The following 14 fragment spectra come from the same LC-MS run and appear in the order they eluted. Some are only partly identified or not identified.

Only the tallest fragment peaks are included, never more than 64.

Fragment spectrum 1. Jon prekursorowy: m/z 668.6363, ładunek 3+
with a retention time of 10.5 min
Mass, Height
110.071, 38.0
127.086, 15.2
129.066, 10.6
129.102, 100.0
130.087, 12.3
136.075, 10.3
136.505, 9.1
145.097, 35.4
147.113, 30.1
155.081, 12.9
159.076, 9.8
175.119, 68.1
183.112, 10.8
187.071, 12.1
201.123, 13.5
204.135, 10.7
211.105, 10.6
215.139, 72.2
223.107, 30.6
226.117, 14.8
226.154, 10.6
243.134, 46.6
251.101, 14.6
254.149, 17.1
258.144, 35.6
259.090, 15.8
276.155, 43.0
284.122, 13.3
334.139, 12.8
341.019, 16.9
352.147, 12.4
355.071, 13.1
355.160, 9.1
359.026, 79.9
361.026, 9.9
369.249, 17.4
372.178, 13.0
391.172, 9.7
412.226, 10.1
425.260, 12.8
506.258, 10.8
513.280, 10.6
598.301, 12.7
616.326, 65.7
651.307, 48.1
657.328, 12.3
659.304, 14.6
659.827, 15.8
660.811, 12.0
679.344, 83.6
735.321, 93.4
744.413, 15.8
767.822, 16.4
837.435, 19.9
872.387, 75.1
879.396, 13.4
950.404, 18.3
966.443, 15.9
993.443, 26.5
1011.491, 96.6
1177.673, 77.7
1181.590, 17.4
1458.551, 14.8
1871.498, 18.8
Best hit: none found
Measured neutral mass: 2002.887 Da

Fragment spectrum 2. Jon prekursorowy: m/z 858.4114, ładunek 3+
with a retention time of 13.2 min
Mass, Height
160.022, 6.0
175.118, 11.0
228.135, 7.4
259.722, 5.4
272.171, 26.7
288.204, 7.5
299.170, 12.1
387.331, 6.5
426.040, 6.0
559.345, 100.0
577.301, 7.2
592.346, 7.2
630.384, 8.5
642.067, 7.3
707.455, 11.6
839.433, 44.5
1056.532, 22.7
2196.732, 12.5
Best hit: unknown
Measured neutral mass: 2572.212 Da

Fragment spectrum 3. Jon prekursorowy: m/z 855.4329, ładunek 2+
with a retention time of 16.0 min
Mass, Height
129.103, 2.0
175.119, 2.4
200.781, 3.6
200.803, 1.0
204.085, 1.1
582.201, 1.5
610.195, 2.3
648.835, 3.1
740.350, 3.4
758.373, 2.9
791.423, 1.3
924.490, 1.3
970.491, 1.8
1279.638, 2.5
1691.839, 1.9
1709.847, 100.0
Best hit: no confident match
Measured neutral mass: 1708.851 Da

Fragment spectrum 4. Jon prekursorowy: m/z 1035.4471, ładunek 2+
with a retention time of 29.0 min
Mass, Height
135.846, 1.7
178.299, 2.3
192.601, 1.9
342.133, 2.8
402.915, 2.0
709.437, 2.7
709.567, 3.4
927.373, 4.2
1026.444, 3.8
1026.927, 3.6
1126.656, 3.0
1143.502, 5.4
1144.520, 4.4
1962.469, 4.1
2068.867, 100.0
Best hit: DGTLSYYKSEQDSGFGC[Carbamidomethyl]R (very low)
Measured neutral mass: 2068.880 Da
Explained peaks:
- 1026.44: precursor-18^2
- 1026.93: precursor-17^2
- 1144.52: b10

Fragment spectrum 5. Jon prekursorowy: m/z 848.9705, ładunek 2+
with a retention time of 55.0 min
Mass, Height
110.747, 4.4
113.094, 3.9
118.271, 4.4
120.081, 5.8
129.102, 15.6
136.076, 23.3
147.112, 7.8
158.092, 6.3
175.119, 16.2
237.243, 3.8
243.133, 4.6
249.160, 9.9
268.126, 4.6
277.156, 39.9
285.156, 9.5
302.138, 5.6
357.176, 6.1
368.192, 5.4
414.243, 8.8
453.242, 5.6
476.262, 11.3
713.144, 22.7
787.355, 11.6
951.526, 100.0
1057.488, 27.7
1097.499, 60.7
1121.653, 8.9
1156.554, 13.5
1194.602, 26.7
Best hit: IYILNEPPETLPAAR (medium)
Measured neutral mass: 1695.926 Da
Explained peaks:
- 136.08: immonium Y
- 158.09: y1-17
- 175.12: y1
- 249.16: a2
- 277.16: b2
- 357.18: int(LNE)
- 414.24: y4
- 476.26: y9^2
- 951.53: y9
- 1194.60: y11

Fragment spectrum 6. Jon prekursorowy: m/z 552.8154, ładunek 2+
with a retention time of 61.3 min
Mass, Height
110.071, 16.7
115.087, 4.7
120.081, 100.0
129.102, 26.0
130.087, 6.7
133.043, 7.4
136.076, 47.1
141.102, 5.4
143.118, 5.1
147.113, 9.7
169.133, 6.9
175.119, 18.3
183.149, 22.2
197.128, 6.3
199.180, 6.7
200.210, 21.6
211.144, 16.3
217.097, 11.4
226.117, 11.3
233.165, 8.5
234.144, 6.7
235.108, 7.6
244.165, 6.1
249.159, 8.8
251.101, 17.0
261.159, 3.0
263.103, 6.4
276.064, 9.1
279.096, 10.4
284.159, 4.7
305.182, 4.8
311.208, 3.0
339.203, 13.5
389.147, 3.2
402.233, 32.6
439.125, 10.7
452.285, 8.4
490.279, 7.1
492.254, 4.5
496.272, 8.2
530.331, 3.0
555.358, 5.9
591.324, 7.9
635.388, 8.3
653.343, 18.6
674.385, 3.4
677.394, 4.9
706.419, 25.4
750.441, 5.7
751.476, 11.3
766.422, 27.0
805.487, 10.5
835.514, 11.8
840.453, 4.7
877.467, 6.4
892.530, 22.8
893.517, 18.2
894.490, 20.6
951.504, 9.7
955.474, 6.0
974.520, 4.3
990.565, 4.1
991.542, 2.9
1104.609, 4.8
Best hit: IPMGGYVIVR (medium)
Measured neutral mass: 1103.616 Da
Explained peaks:
- 136.08: immonium Y
- 175.12: y1
- 183.15: a2
- 211.14: b2
- 496.27: y9^2
- 706.42: y6
- 877.47: y8-17
- 894.49: y8
- 974.52: y9-17
- 991.54: y9
Another precursor seems to contribute: FDYLC[Carbamidomethyl]DYFKPASK, charge 3, m/z 551.93; its peaks: y1 147.11, y2 234.14, b2 263.10, y3 305.18, y4 402.23, y5 530.33, y6 677.39

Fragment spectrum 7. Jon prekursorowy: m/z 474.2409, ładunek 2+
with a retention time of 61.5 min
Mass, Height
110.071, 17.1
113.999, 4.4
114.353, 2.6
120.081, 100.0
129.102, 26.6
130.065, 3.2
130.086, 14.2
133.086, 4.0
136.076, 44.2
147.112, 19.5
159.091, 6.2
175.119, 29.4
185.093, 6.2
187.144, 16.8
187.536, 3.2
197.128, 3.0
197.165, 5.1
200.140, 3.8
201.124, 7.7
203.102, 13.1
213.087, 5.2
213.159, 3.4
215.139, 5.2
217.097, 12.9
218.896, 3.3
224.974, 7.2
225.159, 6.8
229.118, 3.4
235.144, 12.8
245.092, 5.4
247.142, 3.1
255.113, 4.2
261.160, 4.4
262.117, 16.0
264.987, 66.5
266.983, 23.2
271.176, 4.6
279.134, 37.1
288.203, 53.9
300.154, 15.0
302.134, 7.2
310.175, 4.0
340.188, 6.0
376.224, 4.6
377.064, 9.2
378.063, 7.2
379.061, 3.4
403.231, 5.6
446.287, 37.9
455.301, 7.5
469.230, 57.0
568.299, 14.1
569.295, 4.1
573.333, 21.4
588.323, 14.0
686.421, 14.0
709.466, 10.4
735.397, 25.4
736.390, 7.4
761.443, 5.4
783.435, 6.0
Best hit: DPFNWIR (low)
Measured neutral mass: 946.467 Da
Explained peaks:
- 120.08: immonium F
- 159.09: immonium W
- 175.12: y1
- 185.09: a2
- 213.09: b2
- 271.18: y2-17
- 288.20: y2
- 588.32: y4
- 735.40: y5

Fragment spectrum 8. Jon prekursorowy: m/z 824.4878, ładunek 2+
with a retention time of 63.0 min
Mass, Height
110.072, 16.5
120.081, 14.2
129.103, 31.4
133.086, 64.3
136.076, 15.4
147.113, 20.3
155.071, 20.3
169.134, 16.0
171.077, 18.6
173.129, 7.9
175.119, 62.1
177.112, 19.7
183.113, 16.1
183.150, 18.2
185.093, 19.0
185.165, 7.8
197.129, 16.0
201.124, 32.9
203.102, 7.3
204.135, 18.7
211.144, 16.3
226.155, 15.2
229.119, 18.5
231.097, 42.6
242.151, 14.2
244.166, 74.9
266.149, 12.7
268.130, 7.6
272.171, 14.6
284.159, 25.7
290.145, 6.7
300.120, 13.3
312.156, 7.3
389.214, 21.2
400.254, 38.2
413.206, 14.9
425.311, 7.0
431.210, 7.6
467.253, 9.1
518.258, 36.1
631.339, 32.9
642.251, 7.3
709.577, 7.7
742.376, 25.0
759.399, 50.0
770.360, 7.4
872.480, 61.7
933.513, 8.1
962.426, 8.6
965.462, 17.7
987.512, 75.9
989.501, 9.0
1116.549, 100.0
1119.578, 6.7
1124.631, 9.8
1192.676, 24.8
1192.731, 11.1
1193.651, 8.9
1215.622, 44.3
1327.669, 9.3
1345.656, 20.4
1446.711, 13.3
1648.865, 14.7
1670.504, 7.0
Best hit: IPSTGPPTISLQLVPK (medium)
Measured neutral mass: 1646.961 Da
Explained peaks:
- 129.10: y1-18
- 147.11: y1
- 183.15: a2
- 211.14: b2
- 226.16: y2-18
- 244.17: y2
- 933.51: b10-18
- 1192.73: y11

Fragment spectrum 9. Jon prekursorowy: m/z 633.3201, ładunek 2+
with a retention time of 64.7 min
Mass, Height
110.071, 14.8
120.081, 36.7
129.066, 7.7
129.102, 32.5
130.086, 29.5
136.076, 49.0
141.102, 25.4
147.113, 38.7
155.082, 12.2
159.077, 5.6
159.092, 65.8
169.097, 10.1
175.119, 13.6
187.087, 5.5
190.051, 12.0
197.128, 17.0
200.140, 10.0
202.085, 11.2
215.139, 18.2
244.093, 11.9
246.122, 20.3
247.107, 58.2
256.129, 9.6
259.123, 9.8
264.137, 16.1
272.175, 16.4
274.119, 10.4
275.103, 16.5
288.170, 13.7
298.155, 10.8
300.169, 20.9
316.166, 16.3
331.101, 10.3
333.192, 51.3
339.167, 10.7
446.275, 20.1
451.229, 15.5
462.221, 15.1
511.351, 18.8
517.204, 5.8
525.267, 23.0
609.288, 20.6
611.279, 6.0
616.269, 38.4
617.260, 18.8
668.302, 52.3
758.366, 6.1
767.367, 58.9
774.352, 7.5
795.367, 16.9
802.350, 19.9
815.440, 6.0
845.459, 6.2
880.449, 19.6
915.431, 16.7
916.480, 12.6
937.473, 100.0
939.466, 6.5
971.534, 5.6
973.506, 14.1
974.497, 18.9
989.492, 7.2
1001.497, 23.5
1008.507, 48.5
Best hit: QYENVWLWK (fairly high)
Share of listed intensity explained: 34% | Bonds covered: 4 of 8 | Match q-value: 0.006 | Measured neutral mass: 1264.626 Da
Explained peaks:
- 129.10: y1-18
- 130.09: y1-17
- 136.08: immonium Y
- 147.11: y1
- 159.09: immonium W
- 264.14: a2
- 274.12: b2-18
- 275.10: b2-17
- 316.17: y2-17
- 333.19: y2
- 446.28: y3
- 517.20: b4-18
- 616.27: b5-18
- 617.26: b5-17
- 802.35: b6-18
- 845.46: y6
- 915.43: b7-18

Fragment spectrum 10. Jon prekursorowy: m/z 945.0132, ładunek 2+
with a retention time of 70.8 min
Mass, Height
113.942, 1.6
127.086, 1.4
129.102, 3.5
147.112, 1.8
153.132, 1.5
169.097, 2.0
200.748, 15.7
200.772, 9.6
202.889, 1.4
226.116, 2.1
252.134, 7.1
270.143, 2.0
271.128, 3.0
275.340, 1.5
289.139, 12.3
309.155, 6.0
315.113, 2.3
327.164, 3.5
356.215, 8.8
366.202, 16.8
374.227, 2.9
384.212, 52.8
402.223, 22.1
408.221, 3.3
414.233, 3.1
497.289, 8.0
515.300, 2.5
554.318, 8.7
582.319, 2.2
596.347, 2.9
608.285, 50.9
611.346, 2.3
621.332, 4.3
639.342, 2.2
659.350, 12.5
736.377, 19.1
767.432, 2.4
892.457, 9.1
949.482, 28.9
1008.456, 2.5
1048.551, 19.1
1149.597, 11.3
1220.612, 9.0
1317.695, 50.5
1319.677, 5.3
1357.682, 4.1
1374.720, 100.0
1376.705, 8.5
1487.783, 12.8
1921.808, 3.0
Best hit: not identified
Measured neutral mass: 1888.012 Da

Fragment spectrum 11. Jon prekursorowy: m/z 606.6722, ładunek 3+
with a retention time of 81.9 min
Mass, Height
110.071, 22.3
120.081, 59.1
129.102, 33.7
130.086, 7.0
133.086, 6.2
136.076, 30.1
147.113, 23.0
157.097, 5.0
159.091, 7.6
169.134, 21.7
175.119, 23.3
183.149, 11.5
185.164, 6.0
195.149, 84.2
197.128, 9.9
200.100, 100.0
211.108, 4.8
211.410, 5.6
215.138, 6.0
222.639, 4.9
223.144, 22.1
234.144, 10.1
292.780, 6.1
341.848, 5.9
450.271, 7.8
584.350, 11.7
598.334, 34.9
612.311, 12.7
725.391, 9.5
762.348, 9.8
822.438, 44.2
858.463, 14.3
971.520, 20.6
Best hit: unknown
Measured neutral mass: 1816.995 Da

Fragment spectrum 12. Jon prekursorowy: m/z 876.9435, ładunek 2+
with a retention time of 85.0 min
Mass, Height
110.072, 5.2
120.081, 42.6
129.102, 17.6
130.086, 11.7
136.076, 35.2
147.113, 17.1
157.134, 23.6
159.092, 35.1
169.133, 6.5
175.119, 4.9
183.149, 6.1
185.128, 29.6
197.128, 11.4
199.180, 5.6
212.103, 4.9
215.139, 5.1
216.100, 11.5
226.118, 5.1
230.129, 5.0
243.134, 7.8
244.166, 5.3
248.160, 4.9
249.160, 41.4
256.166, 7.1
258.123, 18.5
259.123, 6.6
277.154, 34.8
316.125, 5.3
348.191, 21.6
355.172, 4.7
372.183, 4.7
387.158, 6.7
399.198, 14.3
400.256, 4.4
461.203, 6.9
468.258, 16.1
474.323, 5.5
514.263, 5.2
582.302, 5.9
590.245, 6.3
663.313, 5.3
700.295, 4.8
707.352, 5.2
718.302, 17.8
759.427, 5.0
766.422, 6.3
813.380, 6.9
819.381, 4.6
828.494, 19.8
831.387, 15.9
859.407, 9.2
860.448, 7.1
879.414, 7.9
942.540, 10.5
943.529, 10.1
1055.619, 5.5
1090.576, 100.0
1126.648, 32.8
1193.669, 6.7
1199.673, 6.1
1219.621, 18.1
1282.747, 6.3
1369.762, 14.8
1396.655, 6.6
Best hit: LYAWEPSFEEQILK (medium)
Measured neutral mass: 1751.872 Da
Explained peaks:
- 120.08: immonium F
- 129.10: y1-18
- 130.09: y1-17
- 136.08: immonium Y
- 147.11: y1
- 159.09: immonium W
- 230.13: int(AW-28)
- 249.16: a2
- 258.12: int(AW)
- 277.15: b2
- 348.19: b3
- 461.20: int(EPSF)
- 590.25: int(PSFEE)
- 663.31: b5
- 718.30: int(PSFEEQ)
- 759.43: y6
- 1090.58: y9
- 1219.62: y10
Another precursor seems to contribute: AIAQSGVAINPWAIITK, charge 2, m/z 877.00; its peaks: b2 185.13, y2 248.16, b3 256.17, y7 828.49, y8 942.54, y9 1055.62, y12 1282.75

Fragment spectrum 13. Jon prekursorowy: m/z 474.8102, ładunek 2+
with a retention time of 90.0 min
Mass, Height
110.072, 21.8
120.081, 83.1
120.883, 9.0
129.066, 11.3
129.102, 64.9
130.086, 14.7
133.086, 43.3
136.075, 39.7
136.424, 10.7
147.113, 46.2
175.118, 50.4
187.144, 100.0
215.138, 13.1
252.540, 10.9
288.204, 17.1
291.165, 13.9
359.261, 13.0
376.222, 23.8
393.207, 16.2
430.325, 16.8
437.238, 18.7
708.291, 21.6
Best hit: no confident match
Measured neutral mass: 947.606 Da

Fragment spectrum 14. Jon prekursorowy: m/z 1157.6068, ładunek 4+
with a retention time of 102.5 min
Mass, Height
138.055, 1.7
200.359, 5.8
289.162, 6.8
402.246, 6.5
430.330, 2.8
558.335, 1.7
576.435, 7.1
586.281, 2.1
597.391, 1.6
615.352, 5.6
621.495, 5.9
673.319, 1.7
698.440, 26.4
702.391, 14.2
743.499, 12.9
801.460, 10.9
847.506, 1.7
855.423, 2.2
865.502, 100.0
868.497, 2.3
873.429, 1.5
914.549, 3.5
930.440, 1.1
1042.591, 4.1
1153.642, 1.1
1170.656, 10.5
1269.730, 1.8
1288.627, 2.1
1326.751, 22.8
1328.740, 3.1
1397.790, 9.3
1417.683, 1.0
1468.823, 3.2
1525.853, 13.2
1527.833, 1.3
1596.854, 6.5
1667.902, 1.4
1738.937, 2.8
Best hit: unidentified
Measured neutral mass: 4626.398 Da

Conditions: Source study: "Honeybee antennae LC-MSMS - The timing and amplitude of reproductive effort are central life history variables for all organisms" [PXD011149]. Organism: Apis mellifera. The digestion used trypsin. Mass spectrometer: Q Exactive.